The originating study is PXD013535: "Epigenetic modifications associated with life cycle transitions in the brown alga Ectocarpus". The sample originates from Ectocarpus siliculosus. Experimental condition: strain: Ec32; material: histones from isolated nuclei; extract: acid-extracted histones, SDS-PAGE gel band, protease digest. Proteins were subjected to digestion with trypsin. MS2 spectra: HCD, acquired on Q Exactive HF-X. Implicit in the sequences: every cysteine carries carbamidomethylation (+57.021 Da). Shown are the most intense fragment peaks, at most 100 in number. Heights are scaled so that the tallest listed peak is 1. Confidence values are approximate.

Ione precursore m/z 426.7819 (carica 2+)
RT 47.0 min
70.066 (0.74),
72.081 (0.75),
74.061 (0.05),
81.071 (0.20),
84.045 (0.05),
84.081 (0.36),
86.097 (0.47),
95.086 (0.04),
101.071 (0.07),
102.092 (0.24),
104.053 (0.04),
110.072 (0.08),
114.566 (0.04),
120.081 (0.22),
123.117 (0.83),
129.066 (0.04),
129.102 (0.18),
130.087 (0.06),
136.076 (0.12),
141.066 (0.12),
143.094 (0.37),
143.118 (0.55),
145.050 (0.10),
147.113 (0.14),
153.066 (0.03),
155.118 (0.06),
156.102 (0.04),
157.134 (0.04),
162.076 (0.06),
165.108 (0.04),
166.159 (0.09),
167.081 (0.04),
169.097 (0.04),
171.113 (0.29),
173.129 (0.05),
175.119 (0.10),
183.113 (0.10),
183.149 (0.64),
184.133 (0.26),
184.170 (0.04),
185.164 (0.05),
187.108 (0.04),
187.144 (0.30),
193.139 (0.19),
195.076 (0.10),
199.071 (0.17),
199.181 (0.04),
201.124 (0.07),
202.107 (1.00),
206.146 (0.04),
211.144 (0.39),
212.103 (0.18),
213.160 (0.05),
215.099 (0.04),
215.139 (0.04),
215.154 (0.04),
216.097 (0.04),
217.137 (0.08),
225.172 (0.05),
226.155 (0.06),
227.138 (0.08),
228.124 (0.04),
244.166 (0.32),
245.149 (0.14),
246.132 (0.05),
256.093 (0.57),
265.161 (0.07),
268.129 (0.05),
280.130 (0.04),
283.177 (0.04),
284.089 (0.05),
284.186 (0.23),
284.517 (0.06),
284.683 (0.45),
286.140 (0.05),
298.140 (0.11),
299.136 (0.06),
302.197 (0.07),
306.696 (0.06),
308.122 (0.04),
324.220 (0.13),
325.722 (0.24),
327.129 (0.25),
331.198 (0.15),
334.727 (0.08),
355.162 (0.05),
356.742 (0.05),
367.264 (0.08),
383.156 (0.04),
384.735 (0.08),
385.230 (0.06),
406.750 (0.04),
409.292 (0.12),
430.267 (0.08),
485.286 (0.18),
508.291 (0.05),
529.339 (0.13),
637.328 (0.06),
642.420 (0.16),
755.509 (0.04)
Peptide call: PLIVVSPK (very high)
Modifications: none
Formula: C41H73N9O10
Share of listed intensity explained: 31%
Cleavages seen: 7 of 7
Source protein: 2-oxoglutarate dehydrogenase, mitochondrial (OGDC, D7FKZ0)
Species: Ectocarpus siliculosus
Precursor neutral mass: 851.549 Da
Ions assigned:
ion	m/z
y1	147.113
y2	244.166
y3	331.198
y4	430.267
y5	529.339
y6	642.420
y7	755.509
b2	211.144
y1-H2O	129.102
y1-NH3	130.087
y2-H2O	226.155
y2-NH3	227.138
a2	183.149
immonium P	70.066
immonium V	72.081
immonium K-NH3	84.081
immonium L/I	86.097